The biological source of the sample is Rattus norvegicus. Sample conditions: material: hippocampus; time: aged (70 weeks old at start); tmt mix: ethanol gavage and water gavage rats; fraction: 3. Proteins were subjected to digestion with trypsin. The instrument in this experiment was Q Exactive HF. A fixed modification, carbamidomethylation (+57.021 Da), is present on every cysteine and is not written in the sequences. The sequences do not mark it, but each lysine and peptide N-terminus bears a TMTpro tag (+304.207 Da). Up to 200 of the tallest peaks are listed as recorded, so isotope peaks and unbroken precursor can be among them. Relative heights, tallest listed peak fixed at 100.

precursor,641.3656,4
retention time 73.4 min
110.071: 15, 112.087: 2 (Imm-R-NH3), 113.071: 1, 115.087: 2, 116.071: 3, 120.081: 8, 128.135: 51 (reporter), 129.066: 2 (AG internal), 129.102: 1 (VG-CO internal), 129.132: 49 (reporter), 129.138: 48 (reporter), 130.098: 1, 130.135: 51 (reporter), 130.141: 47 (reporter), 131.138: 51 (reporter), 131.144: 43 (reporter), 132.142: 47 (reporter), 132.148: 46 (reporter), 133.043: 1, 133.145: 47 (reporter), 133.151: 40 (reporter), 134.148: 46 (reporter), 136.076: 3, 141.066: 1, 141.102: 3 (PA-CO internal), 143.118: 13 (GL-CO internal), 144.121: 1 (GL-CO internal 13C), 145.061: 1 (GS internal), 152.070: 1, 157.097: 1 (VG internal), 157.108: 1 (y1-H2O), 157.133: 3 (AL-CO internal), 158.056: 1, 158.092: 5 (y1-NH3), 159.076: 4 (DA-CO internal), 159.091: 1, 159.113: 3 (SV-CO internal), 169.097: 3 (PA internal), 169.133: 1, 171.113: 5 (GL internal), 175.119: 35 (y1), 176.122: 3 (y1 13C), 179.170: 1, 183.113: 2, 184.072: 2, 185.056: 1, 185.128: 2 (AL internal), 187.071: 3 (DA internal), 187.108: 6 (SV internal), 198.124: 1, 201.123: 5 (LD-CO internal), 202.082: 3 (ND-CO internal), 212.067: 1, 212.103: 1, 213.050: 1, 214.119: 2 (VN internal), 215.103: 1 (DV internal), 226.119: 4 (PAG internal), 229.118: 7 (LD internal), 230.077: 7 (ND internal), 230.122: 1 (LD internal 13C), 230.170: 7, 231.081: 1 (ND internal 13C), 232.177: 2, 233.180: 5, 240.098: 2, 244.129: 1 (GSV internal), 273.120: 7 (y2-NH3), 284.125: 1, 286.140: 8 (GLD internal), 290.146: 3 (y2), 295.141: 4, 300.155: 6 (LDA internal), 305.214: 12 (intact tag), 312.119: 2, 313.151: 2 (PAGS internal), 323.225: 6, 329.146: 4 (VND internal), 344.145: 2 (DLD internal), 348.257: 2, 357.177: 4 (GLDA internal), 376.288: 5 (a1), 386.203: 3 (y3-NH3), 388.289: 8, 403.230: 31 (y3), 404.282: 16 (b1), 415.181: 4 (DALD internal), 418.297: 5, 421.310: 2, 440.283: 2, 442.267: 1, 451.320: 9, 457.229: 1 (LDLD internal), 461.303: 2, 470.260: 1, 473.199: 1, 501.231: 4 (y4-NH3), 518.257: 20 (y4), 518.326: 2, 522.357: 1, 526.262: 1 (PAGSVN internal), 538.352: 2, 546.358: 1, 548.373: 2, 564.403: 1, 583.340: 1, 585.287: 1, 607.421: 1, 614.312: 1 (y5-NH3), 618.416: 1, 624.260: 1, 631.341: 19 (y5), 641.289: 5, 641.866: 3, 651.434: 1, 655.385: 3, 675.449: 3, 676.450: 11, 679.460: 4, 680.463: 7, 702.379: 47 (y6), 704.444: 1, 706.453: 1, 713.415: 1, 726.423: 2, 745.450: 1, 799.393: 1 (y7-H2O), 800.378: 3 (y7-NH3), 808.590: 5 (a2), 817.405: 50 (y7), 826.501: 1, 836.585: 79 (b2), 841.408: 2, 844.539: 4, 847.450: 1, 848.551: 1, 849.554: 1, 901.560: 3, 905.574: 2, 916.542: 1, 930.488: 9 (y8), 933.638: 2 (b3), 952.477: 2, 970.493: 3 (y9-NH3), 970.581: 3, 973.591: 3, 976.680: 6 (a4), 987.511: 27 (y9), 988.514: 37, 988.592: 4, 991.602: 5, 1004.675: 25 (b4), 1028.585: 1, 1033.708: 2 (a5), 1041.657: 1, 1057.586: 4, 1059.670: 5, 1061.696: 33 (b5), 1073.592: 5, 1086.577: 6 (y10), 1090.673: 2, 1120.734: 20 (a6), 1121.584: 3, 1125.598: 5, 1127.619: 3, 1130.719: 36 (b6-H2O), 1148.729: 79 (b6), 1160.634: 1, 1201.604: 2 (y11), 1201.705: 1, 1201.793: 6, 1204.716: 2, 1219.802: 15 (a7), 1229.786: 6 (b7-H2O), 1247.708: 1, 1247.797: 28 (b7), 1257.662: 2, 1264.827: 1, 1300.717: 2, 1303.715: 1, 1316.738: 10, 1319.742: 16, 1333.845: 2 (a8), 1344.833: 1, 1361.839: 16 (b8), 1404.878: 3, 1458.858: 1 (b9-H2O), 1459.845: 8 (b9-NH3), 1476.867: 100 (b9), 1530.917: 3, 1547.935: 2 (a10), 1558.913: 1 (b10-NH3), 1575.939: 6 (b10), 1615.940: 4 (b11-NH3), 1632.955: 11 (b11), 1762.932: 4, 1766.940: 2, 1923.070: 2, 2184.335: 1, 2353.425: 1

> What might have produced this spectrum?
VKPAGSVNDVGLDALDLDR (confidence 99%)

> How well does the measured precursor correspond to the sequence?
Calculated m/z: 641.3650; error: +0.9 ppm.

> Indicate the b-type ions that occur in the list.
b1, b2, b3, b4, b5, b6, b7, b8, b9, b10 and b11.

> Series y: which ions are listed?
y1, y2, y3, y4, y5, y6, y7, y8, y9, y10 and y11.